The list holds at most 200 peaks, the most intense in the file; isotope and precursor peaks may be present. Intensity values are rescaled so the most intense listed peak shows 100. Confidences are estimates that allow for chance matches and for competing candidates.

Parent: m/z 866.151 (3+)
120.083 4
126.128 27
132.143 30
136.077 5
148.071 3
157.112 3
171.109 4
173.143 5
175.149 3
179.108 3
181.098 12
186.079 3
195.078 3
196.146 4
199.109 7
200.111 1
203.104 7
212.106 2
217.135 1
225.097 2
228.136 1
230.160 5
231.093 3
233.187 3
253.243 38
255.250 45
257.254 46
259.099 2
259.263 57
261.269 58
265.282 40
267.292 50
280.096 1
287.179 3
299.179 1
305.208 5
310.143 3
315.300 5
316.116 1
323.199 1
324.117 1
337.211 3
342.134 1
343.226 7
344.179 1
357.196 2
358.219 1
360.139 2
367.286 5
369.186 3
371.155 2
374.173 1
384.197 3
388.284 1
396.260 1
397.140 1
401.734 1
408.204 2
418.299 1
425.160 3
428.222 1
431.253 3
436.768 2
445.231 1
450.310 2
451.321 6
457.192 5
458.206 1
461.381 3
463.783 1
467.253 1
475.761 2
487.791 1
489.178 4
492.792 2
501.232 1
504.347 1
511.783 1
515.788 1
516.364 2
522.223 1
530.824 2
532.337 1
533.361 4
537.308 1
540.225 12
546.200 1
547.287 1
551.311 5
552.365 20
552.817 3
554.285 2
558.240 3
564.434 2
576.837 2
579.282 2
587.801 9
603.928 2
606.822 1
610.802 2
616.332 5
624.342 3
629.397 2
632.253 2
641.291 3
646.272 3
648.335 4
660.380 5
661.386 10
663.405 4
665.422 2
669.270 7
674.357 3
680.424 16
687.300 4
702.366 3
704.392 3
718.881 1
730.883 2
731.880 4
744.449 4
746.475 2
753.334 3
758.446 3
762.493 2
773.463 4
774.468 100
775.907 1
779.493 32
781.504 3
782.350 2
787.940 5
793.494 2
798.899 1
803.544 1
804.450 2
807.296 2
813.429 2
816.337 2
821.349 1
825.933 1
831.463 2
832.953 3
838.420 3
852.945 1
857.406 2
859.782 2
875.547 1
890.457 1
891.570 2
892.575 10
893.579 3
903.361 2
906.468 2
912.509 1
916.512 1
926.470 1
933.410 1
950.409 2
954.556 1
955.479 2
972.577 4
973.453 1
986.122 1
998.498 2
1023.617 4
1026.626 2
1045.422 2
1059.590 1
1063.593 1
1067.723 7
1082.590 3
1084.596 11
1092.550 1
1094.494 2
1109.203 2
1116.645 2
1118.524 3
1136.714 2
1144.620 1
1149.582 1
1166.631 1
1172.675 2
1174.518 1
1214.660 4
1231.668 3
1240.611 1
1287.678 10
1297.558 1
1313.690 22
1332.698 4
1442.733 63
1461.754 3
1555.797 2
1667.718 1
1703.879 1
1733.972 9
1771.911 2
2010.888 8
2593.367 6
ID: [TMTpro]-INELPTEETEIMIVQTK[TMTpro] 99%
Chemical formula: C102[13C]14H196N22[15N]4O37S | Precursor neutral mass: 2595.431 Da
Matched peaks:
774.468	b4
1442.733	b10-H2O
779.493	y4
132.143	reporter
126.128	reporter
1313.690	b9-H2O
552.365	y2
680.424	y3
1084.596	b7-NH3
661.386	b3
892.575	y5
451.321	y1
457.192	int(PTEE)
489.178	int(EETE)
972.577	b6
1023.617	y6
663.405	y3-NH3
893.579	y5 13C
558.240	int(PTEET)
360.139	int(TEE)
1555.797	b11-H2O
1136.714	y7
746.475	a4
344.179	int(TEI)
875.547	y5-NH3
374.173	int(EIM)
504.347	a2
954.556	b6-H2O
532.337	b2
418.299	b1

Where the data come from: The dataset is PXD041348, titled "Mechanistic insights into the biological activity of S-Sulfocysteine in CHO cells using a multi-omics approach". The biological material was derived from Cricetulus griseus. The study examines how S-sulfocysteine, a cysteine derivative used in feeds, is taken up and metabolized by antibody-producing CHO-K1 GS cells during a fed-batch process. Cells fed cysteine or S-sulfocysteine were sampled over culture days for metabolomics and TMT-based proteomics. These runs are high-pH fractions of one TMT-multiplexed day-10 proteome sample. Conditions of this sample: run type: fraction series; strain: CHO-K1 GS; material: cells; extract: tryptic peptides, high pH reversed-phase fraction; fraction: fraction 2. For digestion, trypsin was used. The data come from timsTOF Pro.